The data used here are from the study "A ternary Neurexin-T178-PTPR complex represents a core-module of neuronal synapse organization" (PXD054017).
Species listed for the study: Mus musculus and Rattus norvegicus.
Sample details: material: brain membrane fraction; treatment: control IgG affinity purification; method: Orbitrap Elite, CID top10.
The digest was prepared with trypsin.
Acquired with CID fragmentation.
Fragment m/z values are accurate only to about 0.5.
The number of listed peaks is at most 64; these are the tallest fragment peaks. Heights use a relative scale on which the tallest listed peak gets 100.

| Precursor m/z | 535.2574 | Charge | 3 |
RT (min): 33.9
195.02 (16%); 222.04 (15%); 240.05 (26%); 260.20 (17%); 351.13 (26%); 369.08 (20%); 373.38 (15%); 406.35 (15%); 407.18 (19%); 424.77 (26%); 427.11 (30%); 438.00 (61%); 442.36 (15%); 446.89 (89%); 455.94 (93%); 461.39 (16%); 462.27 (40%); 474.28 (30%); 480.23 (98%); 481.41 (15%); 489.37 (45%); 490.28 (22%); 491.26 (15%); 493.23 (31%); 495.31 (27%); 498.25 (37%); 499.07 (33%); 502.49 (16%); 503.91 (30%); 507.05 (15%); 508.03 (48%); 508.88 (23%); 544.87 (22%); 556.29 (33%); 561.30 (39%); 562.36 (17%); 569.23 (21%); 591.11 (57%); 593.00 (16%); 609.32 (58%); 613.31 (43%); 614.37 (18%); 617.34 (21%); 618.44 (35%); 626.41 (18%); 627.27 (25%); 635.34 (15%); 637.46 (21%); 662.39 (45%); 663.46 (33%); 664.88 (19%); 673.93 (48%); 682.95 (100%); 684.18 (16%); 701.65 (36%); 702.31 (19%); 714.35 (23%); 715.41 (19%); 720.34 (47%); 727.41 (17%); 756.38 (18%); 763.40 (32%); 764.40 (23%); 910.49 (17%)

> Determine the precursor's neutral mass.
M = (m/z − 1.00728) × 3 = 1602.750 Da.

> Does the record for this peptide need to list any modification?
Yes. On the peptide: cyclisation to pyroglutamate on the N-terminus.

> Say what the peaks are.
| m/z | ion |
|---|---|
| 260.20 | y2 |
| 462.27 | y4 |
| 591.11 | y5 |
| 720.34 | y6 |
| 424.77 | y7^2+ |
| 489.37 | y8^2+ |
| 618.44 | y10^2+ |
| 682.95 | y11^2+ |
| 240.05 | b2 |
| 369.08 | b3 |
| 498.25 | b4 |
| 627.27 | b5 |
| 756.38 | b6 |
| 222.04 | b2-H2O |
| 351.13 | b3-H2O |

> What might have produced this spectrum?
(-17.03)-QKEEEEKEEAMLK
Confidence: 0.99

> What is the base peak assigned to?
m/z 682.95 is due to y11^2+, that is, the last 11 residues (EEEEKEEAMLK), charge 2+.

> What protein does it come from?
Regulating synaptic membrane exocytosis protein 1 (Rims1, Q99NE5, Mus musculus), residues 43 to 55; it is shared, with other genes numbering 2.